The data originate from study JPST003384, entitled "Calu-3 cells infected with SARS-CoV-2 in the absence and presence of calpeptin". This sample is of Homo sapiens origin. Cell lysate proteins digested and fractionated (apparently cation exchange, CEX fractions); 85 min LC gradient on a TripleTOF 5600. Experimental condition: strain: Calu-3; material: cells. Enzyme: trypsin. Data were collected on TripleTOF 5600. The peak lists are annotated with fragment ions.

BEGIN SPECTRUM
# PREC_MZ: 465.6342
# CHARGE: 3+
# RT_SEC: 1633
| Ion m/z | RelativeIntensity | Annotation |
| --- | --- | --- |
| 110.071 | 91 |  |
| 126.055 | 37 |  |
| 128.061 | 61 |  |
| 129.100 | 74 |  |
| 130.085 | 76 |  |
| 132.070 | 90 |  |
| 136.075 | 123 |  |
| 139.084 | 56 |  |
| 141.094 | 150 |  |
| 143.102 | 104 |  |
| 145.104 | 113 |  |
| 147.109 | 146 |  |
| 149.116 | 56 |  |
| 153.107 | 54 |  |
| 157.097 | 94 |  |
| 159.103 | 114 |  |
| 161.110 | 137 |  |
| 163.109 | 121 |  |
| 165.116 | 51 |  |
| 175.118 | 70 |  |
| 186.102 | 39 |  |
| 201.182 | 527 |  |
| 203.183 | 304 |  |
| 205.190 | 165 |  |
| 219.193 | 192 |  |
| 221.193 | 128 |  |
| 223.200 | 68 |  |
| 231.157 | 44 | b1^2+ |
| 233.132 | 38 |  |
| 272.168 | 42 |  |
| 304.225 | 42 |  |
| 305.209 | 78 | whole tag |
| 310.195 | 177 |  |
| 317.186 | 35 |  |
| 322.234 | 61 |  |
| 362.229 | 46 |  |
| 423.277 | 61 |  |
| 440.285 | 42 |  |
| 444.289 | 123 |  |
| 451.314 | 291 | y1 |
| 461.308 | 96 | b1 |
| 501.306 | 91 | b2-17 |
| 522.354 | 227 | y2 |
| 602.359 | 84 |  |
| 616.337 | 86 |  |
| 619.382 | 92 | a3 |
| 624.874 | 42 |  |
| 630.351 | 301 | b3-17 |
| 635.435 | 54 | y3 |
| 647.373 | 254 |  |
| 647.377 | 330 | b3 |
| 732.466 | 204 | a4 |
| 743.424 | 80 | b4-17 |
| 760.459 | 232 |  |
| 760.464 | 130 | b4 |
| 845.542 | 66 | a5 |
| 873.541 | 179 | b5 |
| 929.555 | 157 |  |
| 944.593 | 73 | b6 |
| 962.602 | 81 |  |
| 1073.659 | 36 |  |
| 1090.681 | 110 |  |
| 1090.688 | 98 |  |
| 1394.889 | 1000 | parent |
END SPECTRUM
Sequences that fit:
- (+304.21)-RGEIIAK(+304.21) [very strong]
Mods: an iTRAQ 8-plex tag on the N-terminus and an iTRAQ 8-plex tag on K7; Theoretical neutral mass: 1393.8867 Da; Mass error: -4.2 ppm; Cleavages seen: 5 of 6; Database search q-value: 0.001; Protein: Heterogeneous nuclear ribonucleoprotein M (HNRNPM, P52272); Protein's organism: Homo sapiens; Observed mass: 1393.881 Da; Order not fixed by the main ion series: G2-E3